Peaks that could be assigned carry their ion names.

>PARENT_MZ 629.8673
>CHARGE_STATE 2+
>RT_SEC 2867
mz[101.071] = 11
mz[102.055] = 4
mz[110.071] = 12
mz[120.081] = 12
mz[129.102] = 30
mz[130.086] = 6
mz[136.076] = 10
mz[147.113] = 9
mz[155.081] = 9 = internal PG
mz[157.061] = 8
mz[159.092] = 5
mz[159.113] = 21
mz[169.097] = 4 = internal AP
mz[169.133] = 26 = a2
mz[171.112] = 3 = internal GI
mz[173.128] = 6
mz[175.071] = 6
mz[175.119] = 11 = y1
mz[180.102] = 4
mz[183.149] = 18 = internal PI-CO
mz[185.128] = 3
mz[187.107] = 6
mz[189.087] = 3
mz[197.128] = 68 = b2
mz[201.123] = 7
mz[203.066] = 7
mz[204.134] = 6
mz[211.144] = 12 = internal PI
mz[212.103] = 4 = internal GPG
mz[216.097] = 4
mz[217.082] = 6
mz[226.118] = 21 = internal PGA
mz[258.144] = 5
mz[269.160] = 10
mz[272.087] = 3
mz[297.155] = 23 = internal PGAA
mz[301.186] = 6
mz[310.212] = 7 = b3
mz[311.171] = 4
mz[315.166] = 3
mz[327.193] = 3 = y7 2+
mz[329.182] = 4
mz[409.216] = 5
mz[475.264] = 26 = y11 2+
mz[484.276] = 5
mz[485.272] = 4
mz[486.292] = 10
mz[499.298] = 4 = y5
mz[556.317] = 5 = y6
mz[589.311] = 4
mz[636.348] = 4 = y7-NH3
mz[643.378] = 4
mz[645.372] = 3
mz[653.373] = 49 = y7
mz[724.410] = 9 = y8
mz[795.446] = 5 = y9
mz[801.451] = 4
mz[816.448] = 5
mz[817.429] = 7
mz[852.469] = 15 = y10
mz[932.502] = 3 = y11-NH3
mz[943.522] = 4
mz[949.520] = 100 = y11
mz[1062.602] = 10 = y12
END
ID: VPIPGAAPGPGIGR
Reliability: 99%
Other contenders: none
Explained intensity: 61%
Bonds covered: 9 of 13
Precursor neutral mass: 1257.720 Da
Residues the ladder does not order: V1-P2, P10-G13

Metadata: The sample derives from Drosophila melanogaster. Peptides were produced with trypsin as the protease. Instrument and fragmentation method: Q Exactive, HCD.